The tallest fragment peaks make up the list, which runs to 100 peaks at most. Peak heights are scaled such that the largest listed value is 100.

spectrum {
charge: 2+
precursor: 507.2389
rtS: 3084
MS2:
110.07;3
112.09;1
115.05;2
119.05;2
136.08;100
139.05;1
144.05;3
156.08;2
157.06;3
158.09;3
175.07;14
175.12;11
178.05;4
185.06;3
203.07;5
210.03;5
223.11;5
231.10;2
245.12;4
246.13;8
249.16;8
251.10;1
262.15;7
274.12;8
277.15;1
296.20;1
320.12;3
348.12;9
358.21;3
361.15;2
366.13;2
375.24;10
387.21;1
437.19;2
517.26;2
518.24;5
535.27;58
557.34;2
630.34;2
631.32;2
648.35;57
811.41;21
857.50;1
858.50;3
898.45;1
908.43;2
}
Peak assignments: 136.08 imm(Y) | 535.27 y4 | 648.35 y5 | 811.41 y6 | 175.07 a2 | 175.12 y1 | 375.24 y3 | 348.12 b3-H2O | 246.13 internal LC[Carbamidomethyl]-CO | 249.16 internal YL-CO | 274.12 internal LC[Carbamidomethyl] | 262.15 y2 | 223.11 internal SY-CO | 203.07 b2 | 518.24 y4-NH3 | 245.12 y2-NH3 | 358.21 y3-NH3 | 158.09 y1-NH3 | 185.06 b2-H2O | 517.26 y4-H2O | 437.19 internal YLC[Carbamidomethyl] | 366.13 b3 | 361.15 internal C[Carbamidomethyl]LS | 631.32 y5-NH3 | 630.34 y5-H2O | 277.15 internal YL | 112.09 imm(R-NH3) | 387.21 internal LC[Carbamidomethyl]L | 251.10 internal SY | 898.45 y7
Peptide call: DSYLC[Carbamidomethyl]LSR 99%
Chemical formula: C42H68N12O15S; Calculated mass: 1012.4648 Da; Mass error: -1.5 ppm; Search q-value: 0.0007; Organism: Mus musculus; Precursor neutral mass: 1012.463 Da

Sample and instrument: Species in the dataset: Acyrthosiphon pisum and Mus musculus. Sample conditions: material: tissue membrane protein fraction (pooled TMT mix of six tissues); tmt channels: kidney, heart, brain, liver, brown adipose tissue, white adipose tissue (2 replicates each), tissue mixture; extract: SDC-ACE enriched de-palmitoylated peptides; method: TMTpro labelling, high pH RP fractionation, Orbitrap Exploris 480, HCD; fraction: high pH fraction 05. Protein digestion was performed with trypsin. Frag. method: HCD.